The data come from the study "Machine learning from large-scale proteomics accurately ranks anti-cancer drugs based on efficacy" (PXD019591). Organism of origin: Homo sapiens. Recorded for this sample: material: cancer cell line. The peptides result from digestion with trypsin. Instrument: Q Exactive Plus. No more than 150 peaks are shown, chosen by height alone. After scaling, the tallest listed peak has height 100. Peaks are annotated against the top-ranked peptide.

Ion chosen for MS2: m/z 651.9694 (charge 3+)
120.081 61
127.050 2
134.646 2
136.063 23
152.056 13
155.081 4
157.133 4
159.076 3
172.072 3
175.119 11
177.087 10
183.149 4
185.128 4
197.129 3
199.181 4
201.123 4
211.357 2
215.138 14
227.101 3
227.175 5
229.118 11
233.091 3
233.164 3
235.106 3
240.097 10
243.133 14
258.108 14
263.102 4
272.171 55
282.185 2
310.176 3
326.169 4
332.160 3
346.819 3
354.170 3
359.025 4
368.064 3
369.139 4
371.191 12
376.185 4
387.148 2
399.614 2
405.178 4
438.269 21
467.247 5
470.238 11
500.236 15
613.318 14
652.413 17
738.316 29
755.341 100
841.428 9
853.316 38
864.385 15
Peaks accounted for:
m/z 175.119: y1
m/z 272.171: y2
m/z 853.316: y7
m/z 243.133: b2
m/z 371.191: b3
m/z 500.236: b4
m/z 613.318: b5
m/z 841.428: b7
m/z 470.238: y4-H3PO4
m/z 755.341: y7-H3PO4
m/z 215.138: a2
m/z 172.072: GN internal
m/z 199.181: IL-CO internal
m/z 201.123: LD-CO internal
m/z 227.175: IL internal
m/z 229.118: LD internal
m/z 235.106: DF-CO internal
m/z 240.097: EQ-H2O internal
m/z 258.108: EQ internal
m/z 263.102: DF internal
m/z 369.139: EQE-H2O internal
m/z 376.185: LDF internal
m/z 387.148: EQE internal
m/z 120.081: F immonium
Shortlist:
1) LEQEILDFIGNNES(+79.97)PR 99%
Elemental formula: C81H129N22O32P | Error: -0.9 ppm | Bond coverage: 8 of 15 | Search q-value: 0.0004 | Precursor neutral mass: 1952.886 Da